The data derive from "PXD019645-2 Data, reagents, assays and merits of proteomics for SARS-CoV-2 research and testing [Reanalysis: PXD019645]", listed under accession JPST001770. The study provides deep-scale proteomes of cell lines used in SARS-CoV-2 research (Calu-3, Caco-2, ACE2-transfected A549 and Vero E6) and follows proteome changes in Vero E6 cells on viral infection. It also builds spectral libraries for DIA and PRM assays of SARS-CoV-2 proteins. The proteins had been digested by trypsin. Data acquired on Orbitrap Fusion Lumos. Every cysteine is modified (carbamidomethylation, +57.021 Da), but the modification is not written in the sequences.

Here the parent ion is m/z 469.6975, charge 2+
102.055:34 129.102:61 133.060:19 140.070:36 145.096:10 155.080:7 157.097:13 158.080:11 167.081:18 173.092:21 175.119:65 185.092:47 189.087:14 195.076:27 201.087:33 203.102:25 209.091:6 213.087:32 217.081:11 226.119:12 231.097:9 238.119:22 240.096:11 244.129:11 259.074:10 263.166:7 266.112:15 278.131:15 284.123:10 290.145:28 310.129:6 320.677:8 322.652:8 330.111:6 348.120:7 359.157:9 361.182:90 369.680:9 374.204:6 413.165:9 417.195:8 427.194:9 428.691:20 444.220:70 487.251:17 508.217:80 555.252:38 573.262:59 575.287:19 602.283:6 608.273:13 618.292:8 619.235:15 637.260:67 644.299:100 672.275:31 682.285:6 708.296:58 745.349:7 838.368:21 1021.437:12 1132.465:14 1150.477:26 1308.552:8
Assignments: {"175.119": "y1", "290.145": "y2", "361.182": "y3", "508.217": "y4", "637.260": "y5", "708.296": "y6", "231.097": "b2", "444.220": "y4-CH4SO", "573.262": "y5-CH4SO", "310.129": "y5-H2O²⁺", "644.299": "y6-CH4SO", "745.349": "y7-CH4SO", "213.087": "b2-H2O", "284.123": "b3-H2O", "413.165": "b4-H2O", "102.055": "a1", "203.102": "a2", "330.111": "internal AEM[Oxidation]-H2O", "348.120": "internal AEM[Oxidation]"}
First choice: ETAEM[Oxidation]ADR (0.99)
Formula: C35H59N11O17S
Monoisotopic mass: 937.3811 Da
Explained intensity: 51%
Observed mass: 937.380 Da
Order not fixed by the main ion series: E1-T2